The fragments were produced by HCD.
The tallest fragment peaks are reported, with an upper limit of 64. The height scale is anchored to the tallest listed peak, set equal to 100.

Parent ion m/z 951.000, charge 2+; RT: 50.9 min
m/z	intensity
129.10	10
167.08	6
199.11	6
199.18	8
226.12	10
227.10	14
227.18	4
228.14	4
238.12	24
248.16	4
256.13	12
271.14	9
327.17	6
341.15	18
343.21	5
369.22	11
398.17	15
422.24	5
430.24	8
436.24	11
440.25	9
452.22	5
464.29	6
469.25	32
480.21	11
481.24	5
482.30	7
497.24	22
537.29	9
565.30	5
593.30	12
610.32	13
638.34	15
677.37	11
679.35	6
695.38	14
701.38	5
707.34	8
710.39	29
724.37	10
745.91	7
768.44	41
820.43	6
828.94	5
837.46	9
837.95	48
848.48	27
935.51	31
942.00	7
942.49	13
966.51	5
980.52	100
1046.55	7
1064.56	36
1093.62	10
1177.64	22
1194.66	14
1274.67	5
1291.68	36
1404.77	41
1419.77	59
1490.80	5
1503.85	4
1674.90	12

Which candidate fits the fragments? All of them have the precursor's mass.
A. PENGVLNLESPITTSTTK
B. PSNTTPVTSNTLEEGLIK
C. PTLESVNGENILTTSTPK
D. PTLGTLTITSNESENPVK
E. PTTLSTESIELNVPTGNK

A, peptide PENGVLNLESPITTSTTK. In terms of matched b and y ions, the counts are 20 for A, 0 for B, 2 for C, 2 for D and 1 for E.

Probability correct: 90%
Fragment matches:
  129.10 y1-H2O
  199.11 a2
  227.10 b2
  228.14 internal LN
  248.16 y2
  271.14 internal NGV
  341.15 b3
  398.17 b4
  436.24 y4
  469.25 a5
  480.21 b5-NH3
  497.24 b5
  537.29 y5
  593.30 b6-NH3
  610.32 b6
  638.34 y6
  707.34 b7-NH3
  724.37 b7
  820.43 b8-NH3
  828.94 y16-H2O++
  837.46 b8
  837.95 y16++
  848.48 y8
  935.51 y9
  942.00 prec-H2O++
  942.49 prec-NH3++
  1046.55 y10-H2O
  1064.56 y10
  1177.64 y11
  1274.67 y12-NH3
  1291.68 y12
  1404.77 y13
  1503.85 y14
  1674.90 y16